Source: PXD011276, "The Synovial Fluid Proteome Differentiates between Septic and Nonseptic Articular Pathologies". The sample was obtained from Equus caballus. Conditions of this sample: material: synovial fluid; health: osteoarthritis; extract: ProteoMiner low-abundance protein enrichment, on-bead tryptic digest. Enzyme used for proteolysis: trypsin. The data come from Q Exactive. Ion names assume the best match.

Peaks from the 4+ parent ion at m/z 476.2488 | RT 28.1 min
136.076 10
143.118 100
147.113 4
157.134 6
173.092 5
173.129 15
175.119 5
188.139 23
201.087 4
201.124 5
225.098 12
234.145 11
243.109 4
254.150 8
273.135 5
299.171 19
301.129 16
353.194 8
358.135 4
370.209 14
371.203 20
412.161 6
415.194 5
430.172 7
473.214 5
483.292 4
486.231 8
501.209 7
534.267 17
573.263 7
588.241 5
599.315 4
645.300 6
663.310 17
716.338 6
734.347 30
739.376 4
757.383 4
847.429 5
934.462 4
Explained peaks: 147.113: y(1) +K | 234.145: y(2) +S | 371.203: y(3) +H | 534.267: y(4) +Y | 663.310: y(5) +E | 734.347: y(6) +A | 847.429: y(7) +L | 934.462: y(8) +S | 299.171: b(2) +(+57.02)-LQ | 370.209: b(3) +A | 483.292: b(4) +L | 353.194: y(3)-H2O | 645.300: y(5)-H2O | 716.338: y(6)-H2O | 757.383: b(15)-H2O++ | 143.118: a(1) | 173.092: AE-CO internal | 173.129: SL-CO internal | 201.087: AE internal | 201.124: SL internal | 225.098: HS internal | 243.109: GGGA internal | 273.135: YH-CO internal | 301.129: YH internal | 412.161: EYH-H2O internal | 430.172: EYH internal | 501.209: AEYH internal | 136.076: imm(Y)
Leading candidate: (+57.02)-LQALKDGGGASLAEYHSK, fair